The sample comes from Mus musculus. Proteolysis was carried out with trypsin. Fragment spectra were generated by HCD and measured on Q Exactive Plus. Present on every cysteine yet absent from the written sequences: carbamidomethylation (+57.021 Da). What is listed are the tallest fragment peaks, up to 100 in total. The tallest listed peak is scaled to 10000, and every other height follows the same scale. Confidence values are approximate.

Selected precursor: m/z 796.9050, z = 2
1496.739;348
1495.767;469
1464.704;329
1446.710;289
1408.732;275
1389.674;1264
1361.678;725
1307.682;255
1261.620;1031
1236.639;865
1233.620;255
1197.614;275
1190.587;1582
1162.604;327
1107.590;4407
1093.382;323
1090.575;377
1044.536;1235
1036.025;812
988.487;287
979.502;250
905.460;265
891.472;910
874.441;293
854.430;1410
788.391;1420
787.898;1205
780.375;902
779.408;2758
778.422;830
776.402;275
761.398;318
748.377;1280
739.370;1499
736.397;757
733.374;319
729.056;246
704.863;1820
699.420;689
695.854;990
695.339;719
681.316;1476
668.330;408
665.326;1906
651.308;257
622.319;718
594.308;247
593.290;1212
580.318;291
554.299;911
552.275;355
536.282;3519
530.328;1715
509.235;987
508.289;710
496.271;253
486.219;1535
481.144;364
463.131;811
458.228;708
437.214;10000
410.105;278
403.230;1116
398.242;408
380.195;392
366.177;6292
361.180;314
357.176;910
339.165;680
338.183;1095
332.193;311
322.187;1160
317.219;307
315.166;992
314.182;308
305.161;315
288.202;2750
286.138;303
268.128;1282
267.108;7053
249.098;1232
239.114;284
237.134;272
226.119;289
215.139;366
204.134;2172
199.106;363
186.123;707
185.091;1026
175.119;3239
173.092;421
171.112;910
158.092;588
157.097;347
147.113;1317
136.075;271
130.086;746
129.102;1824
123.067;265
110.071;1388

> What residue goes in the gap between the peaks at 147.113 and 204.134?
The separation is 57.021, consistent with glycine (G) at residue mass 57.021.

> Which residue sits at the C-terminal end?
Lysine, written K.

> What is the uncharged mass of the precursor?
That works out to 1591.795 Da: (m/z − 1.00728) × 2.

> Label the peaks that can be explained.
129.102 is y1-H2O | 130.086 is y1-NH3 | 147.113 is y1 | 157.097 is a2 | 185.091 is b2 | 186.123 is y2-H2O | 204.134 is y2 | 226.119 is PAG internal | 268.128 is b3-H2O | 286.138 is b3 | 314.182 is y3-H2O | 315.166 is y3-NH3 | 332.193 is y3 | 339.165 is b4-H2O | 357.176 is b4 | 403.230 is y4 | 486.219 is b5 | 554.299 is y11^2 | 622.319 is b13-H2O^2 | 695.339 is b14^2 | 695.854 is y14-H2O^2 | 704.863 is y14^2 | 739.370 is b7 | 748.377 is y15^2 | 787.898 is precursor-H2O^2 | 788.391 is precursor-NH3^2 | 854.430 is y9 | 1090.575 is y11-NH3 | 1107.590 is y11 | 1190.587 is b12 | 1233.620 is a13 | 1236.639 is y12 | 1261.620 is b13 | 1307.682 is y13 | 1361.678 is a14 | 1389.674 is b14 | 1408.732 is y14 | 1446.710 is b15 | 1495.767 is y15

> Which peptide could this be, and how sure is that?
PSTAEPRPPAGEAQGK
Estimated confidence: 99%

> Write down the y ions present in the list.
y1, y2, y3, y4, y9, y11, y12, y13, y14 and y15.